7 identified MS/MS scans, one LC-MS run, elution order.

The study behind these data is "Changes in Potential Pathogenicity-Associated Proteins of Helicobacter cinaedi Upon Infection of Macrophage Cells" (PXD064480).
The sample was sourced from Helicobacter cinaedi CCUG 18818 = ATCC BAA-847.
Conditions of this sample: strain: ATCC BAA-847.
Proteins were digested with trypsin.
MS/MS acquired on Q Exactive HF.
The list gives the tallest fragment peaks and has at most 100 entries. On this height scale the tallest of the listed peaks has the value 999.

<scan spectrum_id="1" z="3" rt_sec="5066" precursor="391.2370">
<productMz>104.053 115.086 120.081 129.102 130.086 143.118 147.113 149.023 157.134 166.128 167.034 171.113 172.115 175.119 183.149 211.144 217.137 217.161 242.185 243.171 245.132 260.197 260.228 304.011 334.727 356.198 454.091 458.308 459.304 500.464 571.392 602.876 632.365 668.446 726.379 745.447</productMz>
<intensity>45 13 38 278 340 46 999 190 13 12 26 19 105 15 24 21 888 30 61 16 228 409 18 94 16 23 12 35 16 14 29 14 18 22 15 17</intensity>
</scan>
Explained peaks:
- y1-H2O+, 129.102
- y1-NH3+, 130.086
- y1+, 147.113
- y2-H2O+, 242.185
- y2-NH3+, 243.171
- y2+, 260.197
- b6++, 334.727
- y5+, 632.365
- b6+, 668.446
- y6+, 745.447
Call: ILEALKDEIK
Certainty: 99%
Runners-up: nothing close
Molecular formula: C53H94N12O17
Precursor mass error: +2.7 ppm
Intensity explained: 52%
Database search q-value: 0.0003
Protein match: Capsular biosynthesis protein (HCBAA847_2323, A0AAI8QI89)
Species: Helicobacter cinaedi
Measured neutral mass: 1170.689 Da
Residues whose order the peaks leave open: I1-A4, D7-E8

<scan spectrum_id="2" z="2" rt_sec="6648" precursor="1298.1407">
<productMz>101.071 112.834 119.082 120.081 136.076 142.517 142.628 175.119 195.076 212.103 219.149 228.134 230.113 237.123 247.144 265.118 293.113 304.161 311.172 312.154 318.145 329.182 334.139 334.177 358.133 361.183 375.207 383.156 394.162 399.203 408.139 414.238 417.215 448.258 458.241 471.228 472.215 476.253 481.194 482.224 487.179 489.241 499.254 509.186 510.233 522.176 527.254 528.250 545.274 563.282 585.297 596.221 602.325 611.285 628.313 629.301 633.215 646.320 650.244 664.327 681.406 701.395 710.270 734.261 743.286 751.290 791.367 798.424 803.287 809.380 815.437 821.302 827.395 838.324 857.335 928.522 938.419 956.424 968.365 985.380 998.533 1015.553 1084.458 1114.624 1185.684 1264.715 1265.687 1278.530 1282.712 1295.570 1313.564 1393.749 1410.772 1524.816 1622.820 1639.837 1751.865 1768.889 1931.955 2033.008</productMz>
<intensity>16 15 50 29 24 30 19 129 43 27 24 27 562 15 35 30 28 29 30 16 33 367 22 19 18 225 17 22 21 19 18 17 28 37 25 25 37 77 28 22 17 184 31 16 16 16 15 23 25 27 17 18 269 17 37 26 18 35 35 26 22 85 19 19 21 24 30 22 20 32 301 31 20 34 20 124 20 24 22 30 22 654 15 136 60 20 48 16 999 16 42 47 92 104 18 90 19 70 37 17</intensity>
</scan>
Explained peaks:
- imm Q, 101.071
- imm F, 120.081
- imm Y, 136.076
- y1+, 175.119
- b2-H2O+, 212.103
- VF-CO internal, 219.149
- QV internal, 228.134
- b2+, 230.113
- TY-CO internal, 237.123
- VF internal, 247.144
- TY internal, 265.118
- YE internal, 293.113
- y2+, 304.161
- b3-H2O+, 311.172
- b3-NH3+, 312.154
- b3+, 329.182
- VFS internal, 334.177
- DNQ internal, 358.133
- y3+, 361.183
- TYE internal, 394.162
- YED internal, 408.139
- VSIN internal, 414.238
- a4+, 448.258
- b4-H2O+, 458.241
- y4-H2O+, 471.228
- y4-NH3+, 472.215
- b4+, 476.253
- STYE internal, 481.194
- EDNQ internal, 487.179
- y4+, 489.241
- TYED internal, 509.186
- b5-H2O+, 545.274
- b5+, 563.282
- y5-NH3+, 585.297
- y5+, 602.325
- b6-H2O+, 646.320
- b6+, 664.327
- y6+, 701.395
- b7-H2O+, 809.380
- y7+, 815.437
- b7+, 827.395
- y8+, 928.522
- b8-H2O+, 938.419
- y9-NH3+, 998.533
- y9+, 1015.553
- y10+, 1114.624
- y12-NH3+, 1265.687
- y12+, 1282.712
- b11+, 1313.564
- y13-NH3+, 1393.749
- y13+, 1410.772
- y14+, 1524.816
- y15-NH3+, 1622.820
- y15+, 1639.837
- y16-NH3+, 1751.865
- y16+, 1768.889
- y17+, 1931.955
- y18+, 2033.008
Call: TQVFSTYEDNQPAVSINVLQGER
Certainty: 99%
Runners-up: nothing close
Molecular formula: C112H175N31O40
Precursor mass error: +2.2 ppm
Intensity explained: 84%
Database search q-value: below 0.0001
Protein match: Chaperone protein DnaK (dnaK, A0AAI8MM49)
Species: Helicobacter cinaedi
Measured neutral mass: 2594.267 Da
Residues whose order the peaks leave open: T1-Q2, P12-A13

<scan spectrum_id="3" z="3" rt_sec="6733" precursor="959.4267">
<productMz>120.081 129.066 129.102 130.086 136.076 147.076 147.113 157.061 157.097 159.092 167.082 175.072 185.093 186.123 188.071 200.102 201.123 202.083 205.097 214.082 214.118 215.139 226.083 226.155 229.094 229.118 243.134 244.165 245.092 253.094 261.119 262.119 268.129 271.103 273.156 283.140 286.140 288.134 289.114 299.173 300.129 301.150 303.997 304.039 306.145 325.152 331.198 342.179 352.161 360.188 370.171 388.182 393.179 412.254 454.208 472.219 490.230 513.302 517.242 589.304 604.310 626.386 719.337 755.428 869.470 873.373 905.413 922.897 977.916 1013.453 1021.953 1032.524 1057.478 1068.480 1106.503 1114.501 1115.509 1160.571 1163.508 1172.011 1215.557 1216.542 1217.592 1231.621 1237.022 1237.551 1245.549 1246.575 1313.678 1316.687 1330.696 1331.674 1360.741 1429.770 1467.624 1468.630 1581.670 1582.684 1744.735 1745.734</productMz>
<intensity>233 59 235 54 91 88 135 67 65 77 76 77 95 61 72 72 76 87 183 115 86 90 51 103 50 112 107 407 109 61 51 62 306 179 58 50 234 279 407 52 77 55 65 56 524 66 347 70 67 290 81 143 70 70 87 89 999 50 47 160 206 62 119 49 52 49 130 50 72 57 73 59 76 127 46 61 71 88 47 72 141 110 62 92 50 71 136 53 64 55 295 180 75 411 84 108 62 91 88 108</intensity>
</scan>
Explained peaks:
- imm F, 120.081
- y1-H2O+, 129.102
- y1-NH3+, 130.086
- imm Y, 136.076
- a2+, 147.076
- y1+, 147.113
- b2-H2O+, 157.061
- y3-H2O++, 157.097
- imm W, 159.092
- b2+, 175.072
- SGG internal, 202.083
- b3-H2O+, 214.082
- GGV internal, 214.118
- y2-H2O+, 226.155
- y2+, 244.165
- a4+, 261.119
- b4-H2O+, 271.103
- b4+, 289.114
- AQV internal, 299.173
- NNA internal, 300.129
- SGGV internal, 301.150
- y3+, 331.198
- a5+, 360.188
- b5-H2O+, 370.171
- b5+, 388.182
- b6-H2O+, 517.242
- y5+, 604.310
- y6+, 719.337
- b10+, 905.413
- b18-NH3++, 977.916
- y16-NH3++, 1013.453
- y16++, 1021.953
- y17++, 1057.478
- y8+, 1068.480
- y18++, 1114.501
- b12-NH3+, 1115.509
- y9+, 1215.557
- y11+, 1467.624
- y11+ M+1, 1468.630
- y12+, 1581.670
- y12+ M+1, 1582.684
- y13+, 1744.735
- y13+ M+1, 1745.734
Call: SSGGVFNNAAQVYNHDFYWDC[Carbamidomethyl]ISPK
Certainty: 99%
Runners-up: nothing close
Molecular formula: C129H178N34O40S
Precursor mass error: -2.7 ppm
Intensity explained: 44%
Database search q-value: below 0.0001
Protein match: Superoxide dismutase (sodF, A0AAI8MN44)
Species: Helicobacter cinaedi
Measured neutral mass: 2875.258 Da
Residues whose order the peaks leave open: F6-N7, Q11-V12, H15-D16, Y18-W19, C21-I22

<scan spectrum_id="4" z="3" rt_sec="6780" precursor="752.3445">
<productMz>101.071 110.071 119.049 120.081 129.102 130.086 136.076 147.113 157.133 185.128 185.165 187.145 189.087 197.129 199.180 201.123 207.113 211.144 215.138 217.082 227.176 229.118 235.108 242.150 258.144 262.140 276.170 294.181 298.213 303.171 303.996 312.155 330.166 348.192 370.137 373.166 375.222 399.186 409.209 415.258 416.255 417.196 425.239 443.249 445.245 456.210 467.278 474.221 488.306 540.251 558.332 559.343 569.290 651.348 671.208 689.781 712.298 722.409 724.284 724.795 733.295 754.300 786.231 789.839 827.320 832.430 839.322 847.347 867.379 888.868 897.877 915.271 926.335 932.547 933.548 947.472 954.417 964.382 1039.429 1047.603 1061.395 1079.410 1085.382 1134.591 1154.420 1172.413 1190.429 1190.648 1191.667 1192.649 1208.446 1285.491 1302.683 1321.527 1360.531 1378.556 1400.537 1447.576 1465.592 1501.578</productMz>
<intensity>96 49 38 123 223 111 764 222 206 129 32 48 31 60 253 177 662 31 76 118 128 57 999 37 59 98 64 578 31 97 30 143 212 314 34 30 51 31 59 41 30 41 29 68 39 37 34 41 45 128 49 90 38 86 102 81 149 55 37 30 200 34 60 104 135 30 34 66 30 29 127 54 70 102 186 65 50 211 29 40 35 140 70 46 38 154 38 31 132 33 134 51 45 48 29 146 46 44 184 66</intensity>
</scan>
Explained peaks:
- imm H, 110.071
- imm F, 120.081
- y1-H2O+, 129.102
- y1-NH3+, 130.086
- imm Y, 136.076
- y1+, 147.113
- AI-CO internal, 157.133
- AI internal, 185.128
- LT-CO internal, 187.145
- TD-CO internal, 189.087
- LT-H2O internal, 197.129
- IL-CO internal, 199.180
- IS internal, 201.123
- a2+, 207.113
- LT internal, 215.138
- TD internal, 217.082
- IL internal, 227.176
- DI internal, 229.118
- b2+, 235.108
- ISG internal, 258.144
- y2-H2O+, 276.170
- y2+, 294.181
- AIL internal, 298.213
- LTD-H2O internal, 312.155
- LTD internal, 330.166
- b3+, 348.192
- y3+, 409.209
- TDIS internal, 417.196
- ILTD internal, 443.249
- y4+, 540.251
- y12++, 689.781
- y6+, 712.298
- y13-H2O++, 724.284
- y13++, 733.295
- y14++, 789.839
- y7+, 827.320
- y15++, 847.347
- y16-H2O++, 888.868
- y16++, 897.877
- y17++, 954.417
- y8+, 964.382
- y9-H2O+, 1061.395
- y9+, 1079.410
- y10-H2O+, 1190.429
- y10+, 1208.446
- y11+, 1321.527
- y12-H2O+, 1360.531
- y12+, 1378.556
- y13-H2O+, 1447.576
- y13+, 1465.592
Call: YAILTDISGLEDHDGDMDFK
Certainty: 99%
Runners-up: nothing close
Molecular formula: C98H147N23O36S
Precursor mass error: +0.7 ppm
Intensity explained: 74%
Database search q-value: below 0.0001
Protein match: Polyribonucleotide nucleotidyltransferase (pnp, A0AAI8MHJ3)
Species: Helicobacter cinaedi
Measured neutral mass: 2254.012 Da
Residues whose order the peaks leave open: Y1-A2, G15-D16

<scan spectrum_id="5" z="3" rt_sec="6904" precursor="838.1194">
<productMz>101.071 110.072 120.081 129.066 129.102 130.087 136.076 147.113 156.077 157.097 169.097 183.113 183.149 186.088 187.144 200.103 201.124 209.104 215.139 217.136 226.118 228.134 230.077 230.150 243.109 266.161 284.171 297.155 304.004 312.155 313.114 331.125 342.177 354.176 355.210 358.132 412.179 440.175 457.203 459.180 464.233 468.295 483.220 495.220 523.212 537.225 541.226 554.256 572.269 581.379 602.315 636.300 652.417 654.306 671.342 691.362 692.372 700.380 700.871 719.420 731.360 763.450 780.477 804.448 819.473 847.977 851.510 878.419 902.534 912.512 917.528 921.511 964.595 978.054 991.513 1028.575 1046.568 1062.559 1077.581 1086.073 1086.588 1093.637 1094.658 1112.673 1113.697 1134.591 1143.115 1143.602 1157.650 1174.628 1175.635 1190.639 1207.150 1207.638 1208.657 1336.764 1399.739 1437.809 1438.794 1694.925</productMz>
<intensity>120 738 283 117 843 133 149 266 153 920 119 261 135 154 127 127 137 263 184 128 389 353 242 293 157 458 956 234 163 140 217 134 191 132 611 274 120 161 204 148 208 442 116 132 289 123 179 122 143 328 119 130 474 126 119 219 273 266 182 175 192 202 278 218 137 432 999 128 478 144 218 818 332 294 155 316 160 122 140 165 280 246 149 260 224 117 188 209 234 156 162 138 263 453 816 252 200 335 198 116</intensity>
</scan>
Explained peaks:
- imm Q, 101.071
- imm H, 110.072
- imm F, 120.081
- GA internal, 129.066
- a2+, 129.102
- y1-NH3+, 130.087
- y1+, 147.113
- b2+, 157.097
- SI-H2O internal, 183.113
- AN internal, 186.088
- TL-CO internal, 187.144
- AQ internal, 200.103
- SI internal, 201.124
- AH internal, 209.104
- TL internal, 215.139
- b3+, 228.134
- ND internal, 230.077
- TK internal, 230.150
- GAN internal, 243.109
- y2-H2O+, 266.161
- y2+, 284.171
- NDT-H2O internal, 313.114
- NDT internal, 331.125
- b4+, 342.177
- y3+, 355.210
- b5-NH3+, 440.175
- b5+, 457.203
- y4+, 468.295
- b6-NH3+, 541.226
- y5+, 581.379
- y6+, 652.417
- b7-NH3+, 654.306
- b7+, 671.342
- y13++, 719.420
- y7-NH3+, 763.450
- y7+, 780.477
- y15++, 819.473
- y16++, 847.977
- y8+, 851.510
- y17-H2O++, 912.512
- y17++, 921.511
- y9+, 964.595
- y18++, 978.054
- y19++, 1028.575
- y20-NH3++, 1077.581
- y20++, 1086.073
- y10+, 1093.637
- y21-NH3++, 1134.591
- y21++, 1143.115
- b23-H2O++, 1174.628
- y11-H2O+, 1190.639
- y23++, 1207.150
- y11+, 1208.657
- y12+, 1336.764
- y13+, 1437.809
- y16+, 1694.925
Call: VGANDTLFGSITKDEIAQALLAHK
Certainty: 99%
Runners-up: nothing close
Molecular formula: C111H182N30O36
Precursor mass error: +1.2 ppm
Intensity explained: 67%
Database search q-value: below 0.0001
Protein match: Large ribosomal subunit protein bL9 (rplI, A0AAI8MLI0)
Species: Helicobacter cinaedi
Measured neutral mass: 2511.336 Da
Residues whose order the peaks leave open: S10-I11

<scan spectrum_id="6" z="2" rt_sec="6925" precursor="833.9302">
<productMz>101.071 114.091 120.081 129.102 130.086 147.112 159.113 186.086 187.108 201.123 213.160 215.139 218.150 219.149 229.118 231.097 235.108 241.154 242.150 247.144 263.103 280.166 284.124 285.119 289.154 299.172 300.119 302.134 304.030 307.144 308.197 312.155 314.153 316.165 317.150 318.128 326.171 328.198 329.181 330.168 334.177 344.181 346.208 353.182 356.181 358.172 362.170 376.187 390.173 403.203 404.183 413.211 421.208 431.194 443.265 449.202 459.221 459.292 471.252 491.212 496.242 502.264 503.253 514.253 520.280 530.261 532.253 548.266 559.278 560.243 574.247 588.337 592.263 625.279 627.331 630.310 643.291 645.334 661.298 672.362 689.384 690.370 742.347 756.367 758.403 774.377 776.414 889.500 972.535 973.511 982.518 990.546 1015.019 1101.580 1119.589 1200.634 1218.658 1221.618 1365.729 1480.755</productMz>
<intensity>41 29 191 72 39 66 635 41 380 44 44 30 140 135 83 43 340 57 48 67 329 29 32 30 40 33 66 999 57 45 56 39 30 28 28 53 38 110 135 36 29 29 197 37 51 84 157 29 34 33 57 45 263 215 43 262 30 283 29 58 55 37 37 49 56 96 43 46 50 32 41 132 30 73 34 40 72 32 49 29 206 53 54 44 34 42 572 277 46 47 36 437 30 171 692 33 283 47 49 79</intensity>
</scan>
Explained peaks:
- imm Q, 101.071
- imm F, 120.081
- y1-H2O+, 129.102
- y1-NH3+, 130.086
- y1+, 147.112
- a2+, 159.113
- b2+, 187.108
- y2-NH3+, 201.123
- TL internal, 215.139
- y2+, 218.150
- FV-CO internal, 219.149
- VE internal, 229.118
- ET internal, 231.097
- DF-CO internal, 235.108
- LQ internal, 242.150
- FV internal, 247.144
- DF internal, 263.103
- b3-H2O+, 284.124
- STE-H2O internal, 300.119
- b3+, 302.134
- VET-H2O internal, 312.155
- STE internal, 318.128
- ETL-H2O internal, 326.171
- y3-H2O+, 328.198
- y3-NH3+, 329.181
- VET internal, 330.168
- ETL internal, 344.181
- y3+, 346.208
- VDF internal, 362.170
- FVE internal, 376.187
- a4+, 421.208
- b4-H2O+, 431.194
- b4+, 449.202
- y4+, 459.292
- DFVE internal, 491.212
- a5+, 520.280
- b5-H2O+, 530.261
- b5+, 548.266
- y5+, 588.337
- y6-NH3+, 672.362
- y6+, 689.384
- y7-H2O+, 758.403
- y7+, 776.414
- y8+, 889.500
- y9-H2O+, 972.535
- y9-NH3+, 973.511
- y9+, 990.546
- y10-H2O+, 1101.580
- y10+, 1119.589
- y11+, 1218.658
- y12+, 1365.729
- y13+, 1480.755
Call: SVDFVETLSTELQAK
Certainty: 99%
Runners-up: nothing close
Molecular formula: C73H119N17O27
Precursor mass error: -0.2 ppm
Intensity explained: 81%
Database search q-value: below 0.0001
Measured neutral mass: 1665.846 Da
Residues whose order the peaks leave open: S1-V2

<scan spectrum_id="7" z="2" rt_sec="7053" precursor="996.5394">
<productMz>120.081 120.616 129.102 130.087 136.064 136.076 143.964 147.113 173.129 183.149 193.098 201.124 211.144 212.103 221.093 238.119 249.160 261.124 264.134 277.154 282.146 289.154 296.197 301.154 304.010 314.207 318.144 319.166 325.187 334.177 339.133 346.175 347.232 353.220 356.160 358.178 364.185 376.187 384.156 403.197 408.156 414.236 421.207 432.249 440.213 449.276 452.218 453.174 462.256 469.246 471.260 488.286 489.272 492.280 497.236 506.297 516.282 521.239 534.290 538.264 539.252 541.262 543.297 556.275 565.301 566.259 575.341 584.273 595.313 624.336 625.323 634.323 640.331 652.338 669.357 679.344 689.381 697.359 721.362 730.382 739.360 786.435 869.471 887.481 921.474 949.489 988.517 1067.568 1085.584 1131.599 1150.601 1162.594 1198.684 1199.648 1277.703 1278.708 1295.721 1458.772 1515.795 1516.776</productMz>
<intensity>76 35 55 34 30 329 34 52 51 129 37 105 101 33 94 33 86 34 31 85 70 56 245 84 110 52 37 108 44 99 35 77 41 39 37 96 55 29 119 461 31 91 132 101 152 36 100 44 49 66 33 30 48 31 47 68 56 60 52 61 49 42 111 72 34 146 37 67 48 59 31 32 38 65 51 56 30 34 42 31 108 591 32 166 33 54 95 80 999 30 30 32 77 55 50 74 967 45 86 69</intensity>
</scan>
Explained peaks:
- y1-H2O+, 129.102
- y1-NH3+, 130.087
- imm Y, 136.076
- y1+, 147.113
- a2+, 173.129
- PL-CO internal, 183.149
- YG-CO internal, 193.098
- b2+, 201.124
- PL internal, 211.144
- PN internal, 212.103
- YG internal, 221.093
- LY-CO internal, 249.160
- YP internal, 261.124
- LY internal, 277.154
- b3-H2O+, 296.197
- b3+, 314.207
- GYP internal, 318.144
- PNL internal, 325.187
- LYG internal, 334.177
- SLY-H2O internal, 346.175
- y3+, 347.232
- SLY internal, 364.185
- YGY internal, 384.156
- SLYG internal, 421.207
- PNLD internal, 440.213
- y4+, 462.256
- YPLP internal, 471.260
- LYGY internal, 497.236
- a5+, 506.297
- b5-H2O+, 516.282
- b5+, 534.290
- y10++, 543.297
- y5+, 575.341
- PTTPNL internal, 624.336
- PNLDSI internal, 640.331
- a6+, 669.357
- b6-H2O+, 679.344
- y6+, 689.381
- b6+, 697.359
- y7+, 786.435
- y8-H2O+, 869.471
- y8+, 887.481
- y9+, 988.517
- y10-H2O+, 1067.568
- y10+, 1085.584
- y11+, 1198.684
- y12-H2O+, 1277.703
- y12-NH3+, 1278.708
- y12+, 1295.721
- y13+, 1458.772
- y14+, 1515.795
Call: LSLYGYPLPTTPNLDSIK
Certainty: 99%
Runners-up: nothing close
Molecular formula: C93H146N20O28
Precursor mass error: +1.4 ppm
Intensity explained: 67%
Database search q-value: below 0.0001
Measured neutral mass: 1991.064 Da
Residues whose order the peaks leave open: L1-S2, S16-I17